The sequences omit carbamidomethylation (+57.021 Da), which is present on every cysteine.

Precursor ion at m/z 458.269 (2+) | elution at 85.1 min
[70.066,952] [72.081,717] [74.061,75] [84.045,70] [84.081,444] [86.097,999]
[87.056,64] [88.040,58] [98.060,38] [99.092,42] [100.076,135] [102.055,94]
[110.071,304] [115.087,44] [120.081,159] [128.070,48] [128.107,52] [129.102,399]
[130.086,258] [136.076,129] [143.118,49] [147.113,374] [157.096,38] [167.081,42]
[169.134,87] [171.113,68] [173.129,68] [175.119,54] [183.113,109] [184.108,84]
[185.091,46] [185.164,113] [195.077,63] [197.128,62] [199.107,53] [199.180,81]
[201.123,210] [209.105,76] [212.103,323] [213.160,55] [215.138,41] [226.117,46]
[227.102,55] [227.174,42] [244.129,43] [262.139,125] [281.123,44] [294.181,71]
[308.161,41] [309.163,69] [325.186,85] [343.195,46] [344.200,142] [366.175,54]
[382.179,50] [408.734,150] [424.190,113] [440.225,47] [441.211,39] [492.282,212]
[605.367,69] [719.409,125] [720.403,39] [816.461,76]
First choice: VPNLPTFK
Probability correct: 0.99
Modified residues: none
Chemical formula: C44H70N10O11
Backbone bonds with an ion: 6 of 7
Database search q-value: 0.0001
Organism: Taeniopygia guttata
Residues the ladder does not order: P5-T6
Marked peaks:
* 70.07 = imm. P
* 72.08 = imm. V
* 74.06 = imm. T
* 84.08 = imm. K-NH3
* 86.10 = imm. L/I
* 87.06 = imm. N
* 120.08 = imm. F
* 129.10 = y1-H2O
* 130.09 = y1-NH3
* 147.11 = y1
* 169.13 = a2
* 171.11 = internal PT-CO
* 184.11 = internal PN-CO
* 197.13 = b2
* 199.11 = internal PT
* 212.10 = internal PN
* 294.18 = y2
* 325.19 = internal PNL
* 408.73 = y7 2+
* 492.28 = y4
* 605.37 = y5
* 719.41 = y6
* 816.46 = y7

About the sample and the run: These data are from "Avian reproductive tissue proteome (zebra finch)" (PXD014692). The sample was obtained from Taeniopygia guttata. The study characterises the germline-restricted chromosome (GRC) of the zebra finch and tests whether GRC-linked gene paralogs are translated. Testes from seven males and ovaries from two females were analysed by gel-fractionated shotgun proteomics, searching for peptides specific to GRC-linked versus autosomal paralogs. Recorded for this sample: run type: fraction series; extract: RIPA buffer protein extract, SDS-PAGE in-gel tryptic digest. The proteins had been digested by trypsin. Spectra were recorded on Q Exactive using HCD fragmentation.